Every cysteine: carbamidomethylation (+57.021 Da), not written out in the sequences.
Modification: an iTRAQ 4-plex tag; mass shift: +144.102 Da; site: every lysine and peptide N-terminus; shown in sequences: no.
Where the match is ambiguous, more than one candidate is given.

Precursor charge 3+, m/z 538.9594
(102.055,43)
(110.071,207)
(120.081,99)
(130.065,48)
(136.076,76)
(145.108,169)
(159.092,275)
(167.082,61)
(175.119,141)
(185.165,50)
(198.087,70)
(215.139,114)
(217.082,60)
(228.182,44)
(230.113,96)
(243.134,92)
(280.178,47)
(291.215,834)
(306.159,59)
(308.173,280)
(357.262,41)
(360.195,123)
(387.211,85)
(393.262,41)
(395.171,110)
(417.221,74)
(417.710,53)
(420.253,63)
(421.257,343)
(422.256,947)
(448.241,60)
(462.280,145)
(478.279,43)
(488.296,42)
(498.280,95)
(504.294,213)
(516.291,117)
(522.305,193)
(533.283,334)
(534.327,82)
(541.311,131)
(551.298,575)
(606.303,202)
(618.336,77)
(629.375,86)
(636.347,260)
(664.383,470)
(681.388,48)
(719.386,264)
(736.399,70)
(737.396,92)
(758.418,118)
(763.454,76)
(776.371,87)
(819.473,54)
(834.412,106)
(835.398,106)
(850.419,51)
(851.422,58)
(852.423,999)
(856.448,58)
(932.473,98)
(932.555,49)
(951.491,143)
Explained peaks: 291.22: y1 +K; 422.26: y2 +M; 551.30: y3 +E; 664.38: y4 +L; 763.45: y5 +V; 308.17: b1 +Y; 421.26: b2 +I; 522.31: b3 +T; 636.35: b4 +N; 737.40: b5 +T; 852.42: b6 +D; 951.49: b7 +V; 504.29: b3-H2O; 618.34: b4-H2O; 719.39: b5-H2O; 834.41: b6-H2O; 835.40: b6-NH3; 280.18: a1; 393.26: a2; 533.28: parent-NH3^3+; 215.14: IT internal; 217.08: TD internal; 243.13: LE internal; 102.06: immonium E; 136.08: immonium Y; 145.11: intact tag
ID: YITNTDVLEMK (0.99)
Modified residues: only the fixed ones; From protein: Transmembrane emp24 domain-containing protein 5 (Tmed5, Q9CXE7); Position in protein: 142-152; Organism: Mus musculus

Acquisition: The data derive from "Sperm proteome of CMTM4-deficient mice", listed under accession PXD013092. The sample was taken from Mus musculus. The sample: material: sperm; itraq mix: Cmtm4 knockout and wild type. enzyme=trypsin. Data acquired on Q Exactive.